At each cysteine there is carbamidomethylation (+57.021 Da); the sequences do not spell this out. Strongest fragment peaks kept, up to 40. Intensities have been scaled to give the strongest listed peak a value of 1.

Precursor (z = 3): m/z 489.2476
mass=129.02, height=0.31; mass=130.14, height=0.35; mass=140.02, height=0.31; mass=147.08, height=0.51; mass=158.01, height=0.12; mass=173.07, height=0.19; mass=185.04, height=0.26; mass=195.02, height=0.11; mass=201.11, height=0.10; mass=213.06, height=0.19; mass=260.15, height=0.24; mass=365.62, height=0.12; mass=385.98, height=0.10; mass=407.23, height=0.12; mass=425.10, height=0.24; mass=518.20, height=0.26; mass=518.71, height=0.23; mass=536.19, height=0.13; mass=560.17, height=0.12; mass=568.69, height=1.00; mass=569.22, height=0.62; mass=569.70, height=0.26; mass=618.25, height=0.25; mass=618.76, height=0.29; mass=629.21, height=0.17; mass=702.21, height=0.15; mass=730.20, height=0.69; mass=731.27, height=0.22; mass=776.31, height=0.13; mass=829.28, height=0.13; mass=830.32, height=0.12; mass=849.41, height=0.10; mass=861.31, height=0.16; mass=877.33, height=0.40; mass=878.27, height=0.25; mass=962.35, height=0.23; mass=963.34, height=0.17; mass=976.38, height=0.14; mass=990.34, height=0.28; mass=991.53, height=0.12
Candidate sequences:
  ETVTNDRNEFLK (99%)
Mods: none
Formula: C62H100N18O23
Mass error: +0.1 ppm
Protein match: Methylthioribose-1-phosphate isomerase (mtnA, Q113K5)
Residues: 70-81
Taxon: Trichodesmium erythraeum
Observed mass: 1464.721 Da
Ion assignments:
- y1-H2O, 129.02
- y1, 147.08
- b2-H2O, 213.06
- y2, 260.15
- y3, 407.23
- y8²⁺, 518.71
- y4, 536.19
- y9²⁺, 568.69
- y10²⁺, 618.76

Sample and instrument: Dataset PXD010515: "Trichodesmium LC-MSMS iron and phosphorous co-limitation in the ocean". Sample source (organism): Trichodesmium erythraeum IMS101. The sample: strain: IMS101. Digestion was done with trypsin. Acquired on Orbitrap Fusion. Fragment m/z values are accurate only to about 0.5.